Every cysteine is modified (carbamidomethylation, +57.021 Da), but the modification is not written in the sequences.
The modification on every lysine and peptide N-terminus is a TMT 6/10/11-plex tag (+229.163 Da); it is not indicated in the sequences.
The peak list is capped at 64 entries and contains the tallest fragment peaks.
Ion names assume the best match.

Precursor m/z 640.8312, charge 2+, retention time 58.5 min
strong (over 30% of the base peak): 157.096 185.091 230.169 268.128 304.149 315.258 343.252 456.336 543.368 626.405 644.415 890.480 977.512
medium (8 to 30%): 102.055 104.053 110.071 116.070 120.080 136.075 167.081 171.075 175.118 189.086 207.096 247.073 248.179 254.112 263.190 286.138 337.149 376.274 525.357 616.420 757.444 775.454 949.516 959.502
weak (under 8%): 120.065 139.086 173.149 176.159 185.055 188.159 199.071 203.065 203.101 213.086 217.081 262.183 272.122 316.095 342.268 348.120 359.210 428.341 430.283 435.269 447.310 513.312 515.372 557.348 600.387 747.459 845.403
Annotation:
120.07	y1 +T
207.10	y2 +S
304.15	y3 +P
343.25	b1 +I
456.34	b2 +L
543.37	b3 +S
644.42	b4 +T
775.45	b5 +M
890.48	b6 +D
977.51	b7 +S
102.06	y1-H2O
189.09	y2-H2O
286.14	y3-H2O
525.36	b3-H2O
626.41	b4-H2O
757.44	b5-H2O
959.50	b7-H2O
315.26	a1
428.34	a2
515.37	a3
616.42	a4
747.46	a5
949.52	a7
157.10	int(SP-CO)
167.08	int(SP-H2O)
185.06	int(DS-H2O)
185.09	int(SP)
203.07	int(DS)
247.07	int(MD)
254.11	int(SPS-H2O)
272.12	int(SPS)
348.12	int(TMD)
104.05	imm(M)
230.17	cleaved tag
ID: ILSTMDSPST
ID confidence: 99%
Mods: only the fixed ones; Formula: C51[13C]4H94N11[15N]O20S; Calculated monoisotopic mass: 1279.6533 Da; Error: -4.2 ppm; Organism: Mus musculus

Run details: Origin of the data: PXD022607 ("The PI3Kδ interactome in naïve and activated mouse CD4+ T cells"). Sample from Mus musculus. The digest was prepared with trypsin. Instrument: Q Exactive Plus; fragmentation: HCD.